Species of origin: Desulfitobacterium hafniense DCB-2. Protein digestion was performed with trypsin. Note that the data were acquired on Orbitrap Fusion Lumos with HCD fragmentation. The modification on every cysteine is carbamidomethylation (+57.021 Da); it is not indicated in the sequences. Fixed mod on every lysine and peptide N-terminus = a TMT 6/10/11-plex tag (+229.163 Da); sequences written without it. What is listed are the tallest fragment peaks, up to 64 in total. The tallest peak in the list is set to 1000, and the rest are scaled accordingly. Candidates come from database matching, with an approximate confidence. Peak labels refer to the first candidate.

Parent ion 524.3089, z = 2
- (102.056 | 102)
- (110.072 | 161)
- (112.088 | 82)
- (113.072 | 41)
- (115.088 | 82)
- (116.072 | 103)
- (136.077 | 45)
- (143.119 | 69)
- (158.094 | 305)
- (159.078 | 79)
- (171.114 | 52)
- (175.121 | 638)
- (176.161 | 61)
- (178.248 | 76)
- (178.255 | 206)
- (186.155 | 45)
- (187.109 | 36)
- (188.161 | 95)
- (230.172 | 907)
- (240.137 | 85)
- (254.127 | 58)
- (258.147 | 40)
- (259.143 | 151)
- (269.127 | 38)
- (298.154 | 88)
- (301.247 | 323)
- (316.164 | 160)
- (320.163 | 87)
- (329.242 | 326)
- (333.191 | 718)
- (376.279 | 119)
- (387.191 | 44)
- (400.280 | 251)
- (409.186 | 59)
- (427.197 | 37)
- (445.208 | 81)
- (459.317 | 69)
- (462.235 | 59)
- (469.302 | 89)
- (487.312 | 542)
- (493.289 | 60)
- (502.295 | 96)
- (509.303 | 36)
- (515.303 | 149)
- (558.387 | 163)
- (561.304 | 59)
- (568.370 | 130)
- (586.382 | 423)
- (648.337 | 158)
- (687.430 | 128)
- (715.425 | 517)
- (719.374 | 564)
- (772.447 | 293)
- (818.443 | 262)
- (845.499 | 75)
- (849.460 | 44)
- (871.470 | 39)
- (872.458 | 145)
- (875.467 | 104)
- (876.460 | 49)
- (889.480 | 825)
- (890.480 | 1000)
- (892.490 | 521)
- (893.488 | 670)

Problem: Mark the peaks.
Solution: 175.121 is y1+ +R; 333.191 is y3+ +GT; 462.235 is y4+ +E; 561.304 is y5+ +V; 648.337 is y6+ +S; 719.374 is y7+ +A; 329.242 is b1+ +V; 400.280 is b2+ +A; 487.312 is b3+ +S; 586.382 is b4+ +V; 715.425 is b5+ +E; 772.447 is b6+ +G; 158.094 is y1-NH3+; 259.143 is y2-NH3+; 316.164 is y3-NH3+; 445.208 is y4-NH3+; 469.302 is b3-H2O+; 568.370 is b4-H2O+; 301.247 is a1+; 459.317 is a3+; 558.387 is a4+; 687.430 is a5+; 515.303 is prec-H2O++; 159.078 is int. AS; 187.109 is int. SV; 240.137 is int. ASV-H2O; 258.147 is int. ASV; 387.191 is int. ASVE; 102.056 is imm. E; 112.088 is imm. R-NH3; 230.172 is whole tag

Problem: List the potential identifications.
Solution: VASVEGTR
Confidence: confident, 99%

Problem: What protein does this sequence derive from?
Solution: Acriflavin resistance protein (Dhaf_4520, B8FWM3), residues 696 to 703.

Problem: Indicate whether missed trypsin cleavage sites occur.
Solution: The peptide contains none.

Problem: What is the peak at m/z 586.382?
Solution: Peak at m/z 586.382, assigned b4+: the first 4 residues (VASV), charge 1+.

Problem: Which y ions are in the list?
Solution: y1, y3, y4, y5, y6 and y7.